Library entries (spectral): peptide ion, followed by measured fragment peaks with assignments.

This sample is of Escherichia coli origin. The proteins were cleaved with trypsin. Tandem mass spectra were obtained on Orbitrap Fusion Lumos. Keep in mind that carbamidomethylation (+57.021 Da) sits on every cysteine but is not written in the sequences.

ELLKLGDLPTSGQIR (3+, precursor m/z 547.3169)
136.08 6
142.03 23
144.03 7
146.06 6
147.11 5
160.04 26
162.04 10
166.12 11
171.11 19 internal-LG
173.13 7
175.12 17 y1
178.05 12
178.28 6
181.10 13 internal-PT-18
196.07 6
197.13 11
199.11 16 internal-PT
201.12 7 internal-DL-28
215.14 30 a2
225.12 5 b2-18
229.12 5 internal-DL
233.04 9
235.04 11
242.19 12 internal-LK
243.13 12 b2
244.17 6
251.05 7
253.05 7
255.12 4
280.17 5
286.14 16 internal-LGD
288.20 5 y2
298.18 4
322.18 4 y6-18(2+)
333.09 9
334.10 9
335.09 10
336.18 4
338.21 4 b3-18
361.70 6
370.71 8 y7-18(2+)
371.23 5
379.71 57 y7(2+)
396.22 7
399.22 9 internal-LGDL
406.21 6
414.23 14 internal-KLGD
416.26 6 y3
473.28 38 y4
476.28 8
476.33 6
489.28 5
498.28 4
499.32 6
509.31 7
523.87 5
527.32 43
529.30 4
532.87 16
535.31 5
537.87 4
553.38 6
554.38 7
560.29 6
560.32 100 y5
560.34 7
561.37 8
575.35 10
579.39 12 b5-18
597.40 6 b5
612.41 4
617.34 11
625.34 5
633.86 6 y12-18(2+)
636.41 7 b6-18
640.40 15
642.87 4 y12(2+)
643.35 7 y6-18
661.36 98 y6
661.39 4
671.35 54
681.48 8
682.48 16
688.44 9
690.40 5 y13-18(2+)
730.42 6
733.42 6
740.41 50 y7-18
751.43 40 b7-18
758.41 75 y7
769.44 30 b7
794.56 4
795.56 9
833.43 5
836.52 6
854.54 5 a8
864.52 18 b8-18
882.53 17 b8
894.63 4
898.57 8
Match probability: 0.99